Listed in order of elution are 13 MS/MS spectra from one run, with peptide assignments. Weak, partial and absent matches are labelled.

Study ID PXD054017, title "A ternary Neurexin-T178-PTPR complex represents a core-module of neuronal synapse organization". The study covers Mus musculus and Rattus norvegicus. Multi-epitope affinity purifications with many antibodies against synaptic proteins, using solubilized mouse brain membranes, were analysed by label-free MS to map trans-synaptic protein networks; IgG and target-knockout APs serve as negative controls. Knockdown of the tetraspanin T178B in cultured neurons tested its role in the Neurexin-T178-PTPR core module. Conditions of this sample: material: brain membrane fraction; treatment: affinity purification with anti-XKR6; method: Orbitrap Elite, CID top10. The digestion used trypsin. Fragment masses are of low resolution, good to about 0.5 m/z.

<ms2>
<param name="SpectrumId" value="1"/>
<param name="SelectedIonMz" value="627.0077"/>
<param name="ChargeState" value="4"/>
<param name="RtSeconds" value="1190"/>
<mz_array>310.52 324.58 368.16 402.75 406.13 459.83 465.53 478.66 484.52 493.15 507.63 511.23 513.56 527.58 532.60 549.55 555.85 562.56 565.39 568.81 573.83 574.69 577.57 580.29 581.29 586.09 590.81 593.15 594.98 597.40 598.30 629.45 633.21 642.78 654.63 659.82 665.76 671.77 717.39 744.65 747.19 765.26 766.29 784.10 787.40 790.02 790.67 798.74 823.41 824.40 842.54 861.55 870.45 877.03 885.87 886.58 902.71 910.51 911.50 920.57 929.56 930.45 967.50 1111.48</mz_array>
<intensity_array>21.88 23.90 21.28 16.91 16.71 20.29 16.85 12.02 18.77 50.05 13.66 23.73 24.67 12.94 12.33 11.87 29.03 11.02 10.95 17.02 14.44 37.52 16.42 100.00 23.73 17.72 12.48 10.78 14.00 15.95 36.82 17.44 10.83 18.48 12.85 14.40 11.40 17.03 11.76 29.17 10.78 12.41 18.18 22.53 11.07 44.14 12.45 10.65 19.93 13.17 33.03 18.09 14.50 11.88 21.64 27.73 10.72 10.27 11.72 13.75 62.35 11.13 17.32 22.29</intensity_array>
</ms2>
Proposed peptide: (fo)-HGSGSGHSSSYGQHGSGSGWSSSSGR (45%) / HGS(fo)GSGHSSSYGQHGSGSGWSSSSGR (20%) / HGSGS(fo)GHSSSYGQHGSGSGWSSSSGR (20%)
Peaks accounted for for the first candidate: 368.16 is b8^2+, 406.13 is y4, 493.15 is y5, 511.23 is b6, 565.39 is b12^2+, 580.29 is y6, 581.29 is y6 iso1, 629.45 is b13^2+, 717.39 is y15^2+ or b15-H2O^2+, 766.29 is y7, 823.41 is y8, 824.40 is y8 iso1, 842.54 is y17^2+, 870.45 is b19^2+, 885.87 is y18^2+, 910.51 is y9, 929.56 is y19^2+, 967.50 is y10, 1111.48 is y12

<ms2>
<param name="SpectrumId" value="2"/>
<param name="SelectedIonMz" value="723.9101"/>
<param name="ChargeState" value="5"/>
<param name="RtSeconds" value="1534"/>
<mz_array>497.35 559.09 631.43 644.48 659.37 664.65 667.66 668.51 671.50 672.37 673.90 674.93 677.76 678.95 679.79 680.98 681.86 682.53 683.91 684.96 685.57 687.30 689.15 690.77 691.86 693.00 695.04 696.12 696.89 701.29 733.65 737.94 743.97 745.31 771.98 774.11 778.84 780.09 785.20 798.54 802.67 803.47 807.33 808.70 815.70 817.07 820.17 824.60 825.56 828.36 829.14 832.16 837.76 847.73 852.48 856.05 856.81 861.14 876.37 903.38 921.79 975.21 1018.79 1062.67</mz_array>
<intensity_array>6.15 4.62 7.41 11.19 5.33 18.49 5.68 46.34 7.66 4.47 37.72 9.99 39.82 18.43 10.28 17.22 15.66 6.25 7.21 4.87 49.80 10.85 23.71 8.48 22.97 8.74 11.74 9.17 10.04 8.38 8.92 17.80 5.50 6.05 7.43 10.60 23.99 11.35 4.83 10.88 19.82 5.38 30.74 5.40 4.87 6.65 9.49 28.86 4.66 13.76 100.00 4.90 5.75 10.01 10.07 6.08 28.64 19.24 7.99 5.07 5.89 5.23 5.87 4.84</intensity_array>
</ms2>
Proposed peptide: SSQSNYGQHGSGSSQSSGYGQHGSSSGQTTGFGQHR via the M+1 peak (45%) / SSQSNYGQHGSGSSQSSGYGQ(deam)HGSSSGQTTGFGQHR (10%) / SSQSNYGQHGSGSSQSSGYGQHGSSSGQ(deam)TTGFGQHR (5%)
Peaks accounted for for the first candidate: 497.35 is y4, 644.48 is y5 or y19-H2O^3+, 701.29 is y6, 828.36 is y25^3+, 852.48 is b8, 903.38 is y8

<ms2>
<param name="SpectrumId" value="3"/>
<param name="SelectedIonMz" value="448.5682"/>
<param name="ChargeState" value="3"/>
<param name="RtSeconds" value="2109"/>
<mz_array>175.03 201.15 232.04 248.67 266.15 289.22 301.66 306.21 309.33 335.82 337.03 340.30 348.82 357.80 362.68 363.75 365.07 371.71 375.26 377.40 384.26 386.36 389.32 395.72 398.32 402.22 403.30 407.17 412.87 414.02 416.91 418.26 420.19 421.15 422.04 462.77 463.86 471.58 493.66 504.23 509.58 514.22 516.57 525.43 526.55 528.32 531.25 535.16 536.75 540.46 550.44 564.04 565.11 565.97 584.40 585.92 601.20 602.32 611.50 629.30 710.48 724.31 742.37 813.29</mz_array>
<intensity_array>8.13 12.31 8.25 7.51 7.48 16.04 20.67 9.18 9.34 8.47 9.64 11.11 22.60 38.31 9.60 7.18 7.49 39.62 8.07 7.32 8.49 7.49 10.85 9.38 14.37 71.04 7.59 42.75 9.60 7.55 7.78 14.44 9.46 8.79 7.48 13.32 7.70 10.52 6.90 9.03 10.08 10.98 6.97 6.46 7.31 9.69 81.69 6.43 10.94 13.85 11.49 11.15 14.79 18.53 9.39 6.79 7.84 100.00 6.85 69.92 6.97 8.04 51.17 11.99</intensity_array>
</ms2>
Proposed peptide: (fo)-NTKQEIAEINR (35%) / NT(fo)KQEIAEINR (15%) / NTK(fo)QEIAEINR (10%)
Peaks accounted for for the first candidate: 175.03 is y1, 266.15 is y4^2+, 289.22 is y2, 301.66 is y5^2+, 306.21 is b5-H2O^2+, 362.68 is b6-H2O^2+, 371.71 is b6^2+, 384.26 is y3-H2O, 398.32 is b7-H2O^2+, 402.22 is y3, 403.30 is y3 iso1, 407.17 is b7^2+, 462.77 is b8-H2O^2+, 514.22 is y4-NH3, 528.32 is b9^2+, 531.25 is y4, 602.32 is y5, 629.30 is b5, 724.31 is b6-H2O, 742.37 is b6

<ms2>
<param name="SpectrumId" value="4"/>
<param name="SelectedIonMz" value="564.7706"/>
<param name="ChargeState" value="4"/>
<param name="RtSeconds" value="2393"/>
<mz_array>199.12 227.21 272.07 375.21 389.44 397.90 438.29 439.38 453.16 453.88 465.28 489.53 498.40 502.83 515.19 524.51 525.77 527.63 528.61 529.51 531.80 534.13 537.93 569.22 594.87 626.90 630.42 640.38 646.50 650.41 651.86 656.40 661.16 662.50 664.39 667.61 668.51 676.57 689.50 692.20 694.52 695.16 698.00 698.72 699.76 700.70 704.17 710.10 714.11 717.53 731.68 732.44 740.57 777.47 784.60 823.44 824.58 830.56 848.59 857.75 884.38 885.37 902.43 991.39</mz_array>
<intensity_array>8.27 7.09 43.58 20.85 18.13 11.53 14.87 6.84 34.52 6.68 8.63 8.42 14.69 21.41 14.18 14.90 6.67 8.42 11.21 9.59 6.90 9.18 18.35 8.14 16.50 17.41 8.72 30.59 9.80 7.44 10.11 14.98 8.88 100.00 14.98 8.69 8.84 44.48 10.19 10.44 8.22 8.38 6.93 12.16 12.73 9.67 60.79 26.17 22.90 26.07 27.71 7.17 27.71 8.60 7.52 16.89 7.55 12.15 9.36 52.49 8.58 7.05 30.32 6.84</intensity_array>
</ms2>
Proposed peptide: RDPC(pam)PHQVDC(cam)FLSRPTEK (70%)
Peaks accounted for: 272.07 is b2 or b4^2+, 389.44 is b6^2+, 453.16 is b7^2+, 489.53 is y8^2+, 502.83 is b8^2+, 569.22 is y9^2+, 626.90 is y10^2+, 630.42 is y5, 640.38 is b5 or b10^2+, 662.50 is y16^3+, 676.57 is y11^2+, 704.17 is b17^3+, 714.11 is b11^2+, 717.53 is y6, 740.57 is y12^2+, 777.47 is b6, 830.56 is y7, 857.75 is y14^2+, 991.39 is b16^2+

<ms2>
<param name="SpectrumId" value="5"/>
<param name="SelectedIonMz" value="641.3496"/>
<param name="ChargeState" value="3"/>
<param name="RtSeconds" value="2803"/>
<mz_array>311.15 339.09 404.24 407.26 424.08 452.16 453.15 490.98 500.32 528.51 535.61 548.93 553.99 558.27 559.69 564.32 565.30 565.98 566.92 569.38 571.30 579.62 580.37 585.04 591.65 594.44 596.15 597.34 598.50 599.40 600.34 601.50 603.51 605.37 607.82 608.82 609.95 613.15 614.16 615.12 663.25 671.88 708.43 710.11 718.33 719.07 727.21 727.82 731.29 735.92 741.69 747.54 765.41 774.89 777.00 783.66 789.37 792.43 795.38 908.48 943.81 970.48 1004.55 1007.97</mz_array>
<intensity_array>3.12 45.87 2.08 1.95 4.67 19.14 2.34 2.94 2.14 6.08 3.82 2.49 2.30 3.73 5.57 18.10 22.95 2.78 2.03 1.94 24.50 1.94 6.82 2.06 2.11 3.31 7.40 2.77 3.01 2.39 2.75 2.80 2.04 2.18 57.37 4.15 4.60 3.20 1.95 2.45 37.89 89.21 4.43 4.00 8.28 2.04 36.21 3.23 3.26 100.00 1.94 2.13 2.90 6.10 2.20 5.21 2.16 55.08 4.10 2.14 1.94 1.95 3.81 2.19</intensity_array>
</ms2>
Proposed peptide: Q(-nh3)VQLQQSGAELAKPGASVK (25%) / QVQ(-nh3)LQQSGAELAKPGASVK (25%) / QVQLQQ(-nh3)SGAELAKPGASVK (15%)
Peaks accounted for for the first candidate: 311.15 is a3, 339.09 is b3, 404.24 is y4, 452.16 is b4, 453.15 is b4 iso1, 500.32 is y10^2+, 558.27 is y6, 564.32 is y12^2+, 565.30 is y17-H2O^3+, 571.30 is y17^3+, 580.37 is b5, 607.82 is y13^2+, 671.88 is y14^2+, 708.43 is b6, 735.92 is y15^2+, 792.43 is y16^2+

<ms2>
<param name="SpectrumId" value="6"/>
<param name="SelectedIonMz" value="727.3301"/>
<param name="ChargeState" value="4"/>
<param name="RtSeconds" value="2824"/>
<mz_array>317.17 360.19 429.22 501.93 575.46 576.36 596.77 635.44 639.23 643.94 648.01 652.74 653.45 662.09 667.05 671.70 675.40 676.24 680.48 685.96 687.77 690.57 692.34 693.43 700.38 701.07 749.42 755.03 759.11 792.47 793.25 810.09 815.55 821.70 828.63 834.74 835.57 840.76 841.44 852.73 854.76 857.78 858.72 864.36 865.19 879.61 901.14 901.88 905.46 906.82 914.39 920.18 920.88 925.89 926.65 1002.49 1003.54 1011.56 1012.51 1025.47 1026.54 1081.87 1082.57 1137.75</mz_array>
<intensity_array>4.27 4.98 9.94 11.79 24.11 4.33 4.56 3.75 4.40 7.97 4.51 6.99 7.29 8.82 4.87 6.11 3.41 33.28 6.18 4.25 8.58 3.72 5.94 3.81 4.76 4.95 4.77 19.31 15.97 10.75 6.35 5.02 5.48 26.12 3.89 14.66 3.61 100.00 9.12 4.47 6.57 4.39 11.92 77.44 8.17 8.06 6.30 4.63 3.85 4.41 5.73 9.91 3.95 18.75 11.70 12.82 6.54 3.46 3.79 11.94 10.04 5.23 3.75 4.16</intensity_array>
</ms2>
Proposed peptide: MGQAGSTISNS(fo)HAQPFDFPDDSQNAKK (35%) / MGQAGSTIS(fo)NSHAQPFDFPDDSQNAKK (20%) / MGQAGS(fo)TISNSHAQPFDFPDDSQNAKK (15%) / MGQAGST(fo)ISNSHAQPFDFPDDSQNAKK (10%)
Peaks accounted for for the first candidate: 317.17 is b3, 501.93 is y9^2+, 575.46 is y10^2+, 675.40 is y6, 755.03 is y13^2+, 759.11 is y20^3+, 792.47 is y21^3+, 821.70 is y22^3+ or b16^2+, 840.76 is y23^3+, 864.36 is y24^3+, 879.61 is b17^2+, 905.46 is y8, 925.89 is y26^3+, 1002.49 is y9, 1003.54 is y9 iso1, 1137.75 is y20^2+

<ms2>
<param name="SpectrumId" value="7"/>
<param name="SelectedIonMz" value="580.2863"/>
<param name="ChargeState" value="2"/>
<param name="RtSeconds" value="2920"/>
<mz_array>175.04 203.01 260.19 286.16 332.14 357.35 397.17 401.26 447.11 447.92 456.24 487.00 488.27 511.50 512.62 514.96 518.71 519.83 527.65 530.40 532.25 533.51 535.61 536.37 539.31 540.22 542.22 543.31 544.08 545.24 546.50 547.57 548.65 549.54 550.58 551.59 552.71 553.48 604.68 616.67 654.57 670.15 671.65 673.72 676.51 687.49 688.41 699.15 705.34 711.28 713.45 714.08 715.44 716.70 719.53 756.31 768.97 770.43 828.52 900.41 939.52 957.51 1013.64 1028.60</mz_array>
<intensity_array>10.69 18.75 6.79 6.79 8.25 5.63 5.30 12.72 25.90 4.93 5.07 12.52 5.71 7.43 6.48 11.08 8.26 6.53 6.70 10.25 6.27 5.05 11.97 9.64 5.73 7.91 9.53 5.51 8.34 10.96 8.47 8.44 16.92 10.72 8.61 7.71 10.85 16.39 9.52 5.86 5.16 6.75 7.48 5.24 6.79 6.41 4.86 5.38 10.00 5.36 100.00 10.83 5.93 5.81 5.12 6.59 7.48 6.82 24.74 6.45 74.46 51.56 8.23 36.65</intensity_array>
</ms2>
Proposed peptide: MAT(fo)DPENIIK (90%)
Peaks accounted for: 175.04 is a2, 203.01 is b2, 260.19 is y2, 332.14 is b3, 357.35 is y6^2+, 447.11 is b4, 447.92 is b4 iso1, 514.96 is y9^2+, 544.08 is b5, 713.45 is y6, 770.43 is b7-NH3, 828.52 is y7, 900.41 is b8, 957.51 is y8, 1013.64 is b9, 1028.60 is y9

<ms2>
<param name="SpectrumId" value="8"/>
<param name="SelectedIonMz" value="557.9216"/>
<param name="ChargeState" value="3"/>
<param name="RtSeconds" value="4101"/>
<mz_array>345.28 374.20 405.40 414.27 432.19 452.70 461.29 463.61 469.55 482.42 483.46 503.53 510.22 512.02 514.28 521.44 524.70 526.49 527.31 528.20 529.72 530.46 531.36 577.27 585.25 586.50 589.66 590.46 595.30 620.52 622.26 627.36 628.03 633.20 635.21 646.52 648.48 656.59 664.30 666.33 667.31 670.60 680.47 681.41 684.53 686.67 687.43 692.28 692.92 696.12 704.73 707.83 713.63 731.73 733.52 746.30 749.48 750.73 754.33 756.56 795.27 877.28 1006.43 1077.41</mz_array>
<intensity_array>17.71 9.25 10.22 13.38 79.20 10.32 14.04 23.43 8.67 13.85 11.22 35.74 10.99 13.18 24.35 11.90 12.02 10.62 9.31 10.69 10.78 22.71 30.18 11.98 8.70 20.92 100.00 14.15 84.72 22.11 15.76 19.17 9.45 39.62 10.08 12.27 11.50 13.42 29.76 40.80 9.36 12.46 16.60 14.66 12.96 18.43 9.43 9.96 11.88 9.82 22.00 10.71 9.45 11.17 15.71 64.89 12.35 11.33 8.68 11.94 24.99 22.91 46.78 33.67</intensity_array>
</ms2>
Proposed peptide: (fo)-WSAMEIMEAYSVAR (85%) / WS(fo)AMEIMEAYSVAR (5%)
Peaks accounted for for the first candidate: 345.28 is y3, 432.19 is y4, 463.61 is y8^2+, 503.53 is b8^2+, 577.27 is y5-H2O, 585.25 is y10^2+, 595.30 is y5, 633.20 is b5, 664.30 is b11^2+, 666.33 is y6, 667.31 is y6 iso1, 746.30 is b6, 749.48 is b13^2+, 795.27 is y7, 877.28 is b7, 1006.43 is b8, 1077.41 is b9

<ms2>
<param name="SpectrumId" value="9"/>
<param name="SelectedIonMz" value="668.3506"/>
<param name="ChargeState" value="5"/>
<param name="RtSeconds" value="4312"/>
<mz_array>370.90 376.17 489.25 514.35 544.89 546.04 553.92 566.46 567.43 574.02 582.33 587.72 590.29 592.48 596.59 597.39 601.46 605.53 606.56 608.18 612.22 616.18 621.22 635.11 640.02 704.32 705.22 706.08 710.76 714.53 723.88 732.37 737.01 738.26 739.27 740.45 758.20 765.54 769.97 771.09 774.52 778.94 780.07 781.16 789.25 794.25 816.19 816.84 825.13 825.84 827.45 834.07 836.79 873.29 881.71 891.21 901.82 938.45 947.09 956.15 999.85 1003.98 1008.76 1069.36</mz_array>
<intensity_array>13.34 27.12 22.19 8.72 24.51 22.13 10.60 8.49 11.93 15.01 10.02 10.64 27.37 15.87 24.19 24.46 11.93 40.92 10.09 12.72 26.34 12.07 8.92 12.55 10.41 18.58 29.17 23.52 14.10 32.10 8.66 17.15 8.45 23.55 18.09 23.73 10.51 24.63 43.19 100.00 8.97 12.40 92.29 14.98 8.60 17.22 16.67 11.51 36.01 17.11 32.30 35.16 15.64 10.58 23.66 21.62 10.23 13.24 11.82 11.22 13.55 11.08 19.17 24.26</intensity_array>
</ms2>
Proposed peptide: IITHPNFNGNTLDNDIMLIKLSS(fo)PATLNSR (25%) / IITHPNFNGNTLDNDIMLIKLS(fo)SPATLNSR (10%)
Peaks accounted for for the first candidate: 376.17 is y3, 489.25 is y4, 590.29 is y5, 605.53 is b11^2+, 714.53 is y13^2+, 758.20 is y7, 780.07 is y14^2+, 825.13 is b15-H2O^2+, 827.45 is y15-H2O^2+, 834.07 is b15^2+, 836.79 is y15^2+, 873.29 is y8, 956.15 is b17^2+, 1008.76 is y18^2+, 1069.36 is b19^2+

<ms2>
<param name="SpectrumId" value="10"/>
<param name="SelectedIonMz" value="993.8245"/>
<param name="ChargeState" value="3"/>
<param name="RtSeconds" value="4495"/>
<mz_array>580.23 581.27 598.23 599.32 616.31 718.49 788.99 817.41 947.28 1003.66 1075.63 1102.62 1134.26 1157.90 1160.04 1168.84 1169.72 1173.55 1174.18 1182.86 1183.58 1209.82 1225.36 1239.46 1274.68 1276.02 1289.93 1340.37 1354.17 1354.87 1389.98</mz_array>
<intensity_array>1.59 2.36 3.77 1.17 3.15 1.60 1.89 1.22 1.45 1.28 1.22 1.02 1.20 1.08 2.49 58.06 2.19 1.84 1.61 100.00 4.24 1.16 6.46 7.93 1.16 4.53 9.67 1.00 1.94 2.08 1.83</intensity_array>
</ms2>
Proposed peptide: unidentified

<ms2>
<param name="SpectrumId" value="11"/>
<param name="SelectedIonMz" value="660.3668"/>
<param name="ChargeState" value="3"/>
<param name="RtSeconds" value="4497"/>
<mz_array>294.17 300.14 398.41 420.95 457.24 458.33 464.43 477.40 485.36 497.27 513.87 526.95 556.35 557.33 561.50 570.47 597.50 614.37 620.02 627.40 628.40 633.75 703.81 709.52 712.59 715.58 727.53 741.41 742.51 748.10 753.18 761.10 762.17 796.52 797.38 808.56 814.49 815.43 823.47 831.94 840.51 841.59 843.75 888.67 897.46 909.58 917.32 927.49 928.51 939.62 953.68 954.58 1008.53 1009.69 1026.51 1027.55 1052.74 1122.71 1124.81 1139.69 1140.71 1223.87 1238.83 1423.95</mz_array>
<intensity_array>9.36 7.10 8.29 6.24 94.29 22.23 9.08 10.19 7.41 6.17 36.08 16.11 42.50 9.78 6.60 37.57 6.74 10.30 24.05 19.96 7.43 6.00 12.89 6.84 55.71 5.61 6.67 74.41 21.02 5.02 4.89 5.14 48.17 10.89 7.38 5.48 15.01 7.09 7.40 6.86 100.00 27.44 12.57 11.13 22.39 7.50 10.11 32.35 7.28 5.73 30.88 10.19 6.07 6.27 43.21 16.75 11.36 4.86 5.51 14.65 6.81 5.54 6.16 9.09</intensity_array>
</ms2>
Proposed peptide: (fo)-VTAVNDIAEQLLKASPPGK (70%) / VT(fo)AVNDIAEQLLKASPPGK (20%)
Peaks accounted for for the first candidate: 300.14 is b3, 398.41 is y4, 485.36 is y5, 556.35 is y6, 557.33 is y6 iso1, 620.02 is y12^2+, 703.81 is b13-H2O^2+ or b13-NH3^2+, 712.59 is b13^2+, 741.41 is b7, 742.51 is b7 iso1, 748.10 is b14^2+, 840.51 is y16^2+, 888.67 is b17^2+, 917.32 is b18^2+, 1238.83 is y12, 1423.95 is b13

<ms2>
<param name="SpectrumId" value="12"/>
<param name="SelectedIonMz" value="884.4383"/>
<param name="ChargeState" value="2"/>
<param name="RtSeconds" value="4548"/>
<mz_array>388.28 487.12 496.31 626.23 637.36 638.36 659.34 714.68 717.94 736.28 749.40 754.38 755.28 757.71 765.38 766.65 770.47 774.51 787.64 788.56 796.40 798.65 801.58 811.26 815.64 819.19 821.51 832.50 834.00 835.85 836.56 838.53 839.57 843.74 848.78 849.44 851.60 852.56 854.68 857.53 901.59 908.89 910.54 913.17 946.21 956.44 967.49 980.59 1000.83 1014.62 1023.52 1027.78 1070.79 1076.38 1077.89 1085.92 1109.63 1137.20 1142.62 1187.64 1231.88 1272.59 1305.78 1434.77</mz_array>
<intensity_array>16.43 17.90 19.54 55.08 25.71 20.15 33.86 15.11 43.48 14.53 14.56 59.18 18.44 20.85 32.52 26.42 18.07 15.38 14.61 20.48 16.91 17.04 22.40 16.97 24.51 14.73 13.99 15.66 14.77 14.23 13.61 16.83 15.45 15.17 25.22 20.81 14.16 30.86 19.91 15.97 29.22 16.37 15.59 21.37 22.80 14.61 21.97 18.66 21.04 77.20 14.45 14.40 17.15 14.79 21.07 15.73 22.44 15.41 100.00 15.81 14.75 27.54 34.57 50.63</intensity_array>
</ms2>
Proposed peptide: DGPLLYELLQYES(fo)SL (45%) / DGPLLYELLQYESS(fo)L (45%)
Peaks accounted for for the first candidate: 496.31 is b5, 626.23 is y5, 659.34 is b6, 754.38 is y6, 755.28 is y6 iso1, 770.47 is b7-H2O, 788.56 is b7, 849.44 is y7-H2O, 901.59 is b8, 980.59 is y8, 1014.62 is b9, 1109.63 is y9, 1142.62 is b10, 1272.59 is y10, 1305.78 is b11, 1434.77 is b12

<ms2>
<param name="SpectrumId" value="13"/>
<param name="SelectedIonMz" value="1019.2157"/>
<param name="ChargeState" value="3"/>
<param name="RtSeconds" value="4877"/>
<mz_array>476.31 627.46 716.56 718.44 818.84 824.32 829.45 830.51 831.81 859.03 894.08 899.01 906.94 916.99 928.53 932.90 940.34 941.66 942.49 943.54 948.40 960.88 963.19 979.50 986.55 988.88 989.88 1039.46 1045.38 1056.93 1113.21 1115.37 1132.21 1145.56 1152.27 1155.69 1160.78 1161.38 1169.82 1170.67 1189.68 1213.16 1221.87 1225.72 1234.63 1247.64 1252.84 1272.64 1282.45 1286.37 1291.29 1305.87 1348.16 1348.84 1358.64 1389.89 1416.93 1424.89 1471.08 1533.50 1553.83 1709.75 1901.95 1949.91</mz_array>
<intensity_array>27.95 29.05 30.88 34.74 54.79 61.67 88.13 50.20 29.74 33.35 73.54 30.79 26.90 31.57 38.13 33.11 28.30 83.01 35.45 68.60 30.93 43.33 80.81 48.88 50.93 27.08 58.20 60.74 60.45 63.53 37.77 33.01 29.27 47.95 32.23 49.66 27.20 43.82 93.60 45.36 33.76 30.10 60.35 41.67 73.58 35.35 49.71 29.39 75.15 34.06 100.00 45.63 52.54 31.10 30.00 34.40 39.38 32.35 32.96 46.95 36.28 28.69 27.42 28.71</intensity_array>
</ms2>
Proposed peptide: no peptide assigned